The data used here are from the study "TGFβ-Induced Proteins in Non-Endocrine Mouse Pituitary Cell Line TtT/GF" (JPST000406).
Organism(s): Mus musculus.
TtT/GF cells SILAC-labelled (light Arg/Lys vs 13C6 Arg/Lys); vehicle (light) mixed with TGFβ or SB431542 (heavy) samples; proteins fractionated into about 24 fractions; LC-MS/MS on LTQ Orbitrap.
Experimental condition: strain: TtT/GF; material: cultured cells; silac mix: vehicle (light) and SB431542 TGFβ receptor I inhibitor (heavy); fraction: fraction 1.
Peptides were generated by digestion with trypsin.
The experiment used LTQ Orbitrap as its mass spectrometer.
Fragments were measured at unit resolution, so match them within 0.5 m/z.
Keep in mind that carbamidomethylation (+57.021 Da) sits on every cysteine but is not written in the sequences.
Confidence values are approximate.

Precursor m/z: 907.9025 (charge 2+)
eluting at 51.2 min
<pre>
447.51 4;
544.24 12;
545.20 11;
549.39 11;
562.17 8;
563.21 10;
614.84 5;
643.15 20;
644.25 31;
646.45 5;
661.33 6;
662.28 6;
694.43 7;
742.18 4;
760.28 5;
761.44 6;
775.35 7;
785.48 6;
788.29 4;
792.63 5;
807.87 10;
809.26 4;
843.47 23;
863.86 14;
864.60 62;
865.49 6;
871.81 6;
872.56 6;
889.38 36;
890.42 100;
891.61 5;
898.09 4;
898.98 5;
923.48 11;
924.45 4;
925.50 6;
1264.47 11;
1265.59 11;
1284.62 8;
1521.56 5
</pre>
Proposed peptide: EAAQMDM[Oxidation]VNDGVEDLR[Label:13C(6)] (moderate, 75%); or EAAQM[Oxidation]DMVNDGVEDLR[Label:13C(6)] (very weak, 25%)
The site of the modification is ambiguous.
Protein match: Glutathione S-transferase P 1 (Gstp1, P19157) | Residues: 86-101 | Protein's organism: Mus musculus | Precursor neutral mass: 1813.790 Da
Fragment assignments for the leading candidate:
<pre>
447.51 4 [n/a];
544.24 12 [n/a];
545.20 11 [n/a];
549.39 11 [n/a];
562.17 8 [n/a];
563.21 10 [n/a];
614.84 5 [n/a];
643.15 20 [y11²⁺];
644.25 31 [n/a];
646.45 5 [b6];
661.33 6 [n/a];
662.28 6 [n/a];
694.43 7 [y6];
742.18 4 [n/a];
760.28 5 [n/a];
761.44 6 [n/a];
775.35 7 [b7-H2O];
785.48 6 [n/a];
788.29 4 [n/a];
792.63 5 [n/a];
807.87 10 [y14²⁺];
809.26 4 [y7];
843.47 23 [y15²⁺];
863.86 14 [n/a];
864.60 62 [n/a];
865.49 6 [n/a];
871.81 6 [n/a];
872.56 6 [n/a];
889.38 36 [n/a];
890.42 100 [n/a];
891.61 5 [n/a];
898.09 4 [n/a];
898.98 5 [precursor-H2O²⁺];
923.48 11 [y8];
924.45 4 [y8 iso1];
925.50 6 [n/a];
1264.47 11 [n/a];
1265.59 11 [n/a];
1284.62 8 [y11];
1521.56 5 [b14]
</pre>